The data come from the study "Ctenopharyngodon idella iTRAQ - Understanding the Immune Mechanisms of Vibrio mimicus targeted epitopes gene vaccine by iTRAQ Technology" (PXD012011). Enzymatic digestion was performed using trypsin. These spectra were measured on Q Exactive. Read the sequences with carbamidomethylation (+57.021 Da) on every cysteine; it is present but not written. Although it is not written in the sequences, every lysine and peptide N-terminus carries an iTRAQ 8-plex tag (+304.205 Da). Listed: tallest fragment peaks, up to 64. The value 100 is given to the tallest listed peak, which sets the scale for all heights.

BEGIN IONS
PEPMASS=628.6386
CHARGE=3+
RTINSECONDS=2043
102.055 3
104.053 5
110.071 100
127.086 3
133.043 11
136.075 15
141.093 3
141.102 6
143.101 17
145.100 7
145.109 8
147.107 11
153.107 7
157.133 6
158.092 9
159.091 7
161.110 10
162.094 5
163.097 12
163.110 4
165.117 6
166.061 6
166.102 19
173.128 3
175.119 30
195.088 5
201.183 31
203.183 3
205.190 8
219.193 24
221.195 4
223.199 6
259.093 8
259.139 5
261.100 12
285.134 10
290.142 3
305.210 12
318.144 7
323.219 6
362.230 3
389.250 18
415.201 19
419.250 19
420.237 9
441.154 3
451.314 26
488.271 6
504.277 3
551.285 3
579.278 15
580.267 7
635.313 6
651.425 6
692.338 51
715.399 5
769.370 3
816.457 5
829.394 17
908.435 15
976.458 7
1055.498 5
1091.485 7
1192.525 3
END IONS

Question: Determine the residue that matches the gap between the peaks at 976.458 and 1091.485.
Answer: The step is 115.027; asparagine (N) with deamidation has residue mass 115.027 and matches it.

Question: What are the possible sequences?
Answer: NCLTN[Deamidated]FHGMDLTR (confidence 99%)

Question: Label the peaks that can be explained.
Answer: immonium H (110.071) | y6 (692.338) | y1 (175.119) | b1 (419.250) | y7(2+) (415.201) | y3 (389.250) | y7 (829.394) | b5 (908.435) | b2 (579.278) | intact tag (305.210) | immonium C(cam) (133.043) | int FH (285.134) | y1-NH3 (158.092) | y9 (1091.485) | y8 (976.458) | y5 (635.313) | y2-NH3 (259.139) | int HG (195.088) | b6 (1055.498) | immonium M (104.053) | a2 (551.285) | y10 (1192.525) | int HGMD (441.154) | y4 (504.277)

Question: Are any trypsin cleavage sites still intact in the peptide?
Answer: Missed sites: 0.

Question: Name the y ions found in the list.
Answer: y1, y3, y4, y5, y6, y7, y8, y9 and y10.

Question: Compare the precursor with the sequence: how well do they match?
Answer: Compared with the calculated m/z (628.6397), the error amounts to -1.7 ppm.

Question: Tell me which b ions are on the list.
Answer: b1, b2, b5 and b6.